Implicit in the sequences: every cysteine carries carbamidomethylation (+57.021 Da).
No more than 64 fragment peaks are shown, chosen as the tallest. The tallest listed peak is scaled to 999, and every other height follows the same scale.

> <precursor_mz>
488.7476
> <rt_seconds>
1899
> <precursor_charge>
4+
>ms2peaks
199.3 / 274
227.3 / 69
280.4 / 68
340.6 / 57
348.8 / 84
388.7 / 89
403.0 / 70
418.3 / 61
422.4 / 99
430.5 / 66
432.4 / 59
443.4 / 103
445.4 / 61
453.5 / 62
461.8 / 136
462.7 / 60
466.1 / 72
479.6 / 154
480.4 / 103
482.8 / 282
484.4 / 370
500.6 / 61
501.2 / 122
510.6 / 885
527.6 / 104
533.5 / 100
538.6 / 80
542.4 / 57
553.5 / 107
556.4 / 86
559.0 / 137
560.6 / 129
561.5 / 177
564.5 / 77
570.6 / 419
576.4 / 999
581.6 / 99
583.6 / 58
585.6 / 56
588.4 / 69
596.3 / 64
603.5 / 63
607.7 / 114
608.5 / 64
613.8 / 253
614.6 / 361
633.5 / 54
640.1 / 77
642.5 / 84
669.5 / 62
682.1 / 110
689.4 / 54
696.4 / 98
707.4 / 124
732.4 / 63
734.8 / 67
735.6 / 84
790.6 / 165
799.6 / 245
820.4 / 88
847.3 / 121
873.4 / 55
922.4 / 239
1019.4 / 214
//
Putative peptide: LIKEGKYTPPEHHCDK
Probability correct: 0.99
PTMs: only the fixed ones
Chemical formula: C86H134N24O26S
Monoisotopic mass: 1950.9622 Da
Precursor error: -0.5 ppm
Cleavages seen: 10 of 15
Source protein: NADH dehydrogenase [ubiquinone] iron-sulfur protein 5 (NDUFS5, A0A6J0UDM3)
Position in protein: 86-101
Precursor neutral mass: 1950.961 Da
Order not shown by the fragments: G5-K6, Y7-T8, P10-E11, C14-K16
Ions assigned:
199.3,a2
227.3,b2
280.4,y4++
348.8,y5++
422.4,y3
461.8,y7++
510.6,y8++
533.5,y13+++
576.4,y14+++
613.8,y15+++
642.5,y10++
669.5,b6
696.4,y5
734.8,y12++
799.6,y13++
922.4,y7
1019.4,y8

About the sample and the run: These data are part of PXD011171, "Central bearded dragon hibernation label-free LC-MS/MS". The sample was sourced from Pogona vitticeps. Enzymatic digestion was performed using trypsin. Source instrument: Orbitrap Fusion Lumos. MS2 resolution: low (0.5 m/z tolerance).